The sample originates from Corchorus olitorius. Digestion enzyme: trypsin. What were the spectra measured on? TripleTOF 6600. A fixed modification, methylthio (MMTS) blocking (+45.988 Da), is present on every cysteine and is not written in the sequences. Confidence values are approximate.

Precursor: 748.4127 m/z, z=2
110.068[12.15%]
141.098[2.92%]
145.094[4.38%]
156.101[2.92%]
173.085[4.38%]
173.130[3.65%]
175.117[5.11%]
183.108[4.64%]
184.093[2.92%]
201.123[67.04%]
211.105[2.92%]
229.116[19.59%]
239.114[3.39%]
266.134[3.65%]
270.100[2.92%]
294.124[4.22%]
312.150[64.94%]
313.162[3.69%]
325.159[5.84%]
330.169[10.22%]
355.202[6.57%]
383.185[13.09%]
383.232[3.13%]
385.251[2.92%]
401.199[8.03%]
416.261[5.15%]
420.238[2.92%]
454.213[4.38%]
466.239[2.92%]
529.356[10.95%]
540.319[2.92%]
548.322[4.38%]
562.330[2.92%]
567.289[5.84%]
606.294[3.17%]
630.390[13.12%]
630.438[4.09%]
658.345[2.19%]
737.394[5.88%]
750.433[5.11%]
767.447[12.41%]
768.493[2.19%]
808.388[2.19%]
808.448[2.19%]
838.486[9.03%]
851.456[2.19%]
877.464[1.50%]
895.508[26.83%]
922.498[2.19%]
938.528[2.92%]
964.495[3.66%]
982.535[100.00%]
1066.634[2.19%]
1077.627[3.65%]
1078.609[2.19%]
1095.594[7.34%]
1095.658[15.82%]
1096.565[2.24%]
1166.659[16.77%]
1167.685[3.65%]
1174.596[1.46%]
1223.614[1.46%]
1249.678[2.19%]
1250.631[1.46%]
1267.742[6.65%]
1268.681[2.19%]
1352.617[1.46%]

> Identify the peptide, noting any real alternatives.
1) DLTALSGAHTIGLAR, probability 99%

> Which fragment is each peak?
immonium H at 110.07, y1 at 175.12, a2 at 201.12, b2-H2O at 211.11, b2 at 229.12, HT internal at 239.11, b3-H2O at 312.15, b3 at 330.17, b4-H2O at 383.19, b4 at 401.20, y4 at 416.26, y5 at 529.36, y11 2+ at 548.32, y6 at 630.39, b7 at 658.35, y7-NH3 at 750.43, y7 at 767.45, y8 at 838.49, y9 at 895.51, y10-H2O at 964.50, y10 at 982.54, y11-H2O at 1077.63, y11-NH3 at 1078.61, y11 at 1095.66, y12 at 1166.66, y13-H2O at 1249.68, b13 at 1250.63, y13 at 1267.74

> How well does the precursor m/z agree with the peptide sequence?
Theoretical m/z 748.4150; mass error -3.1 ppm.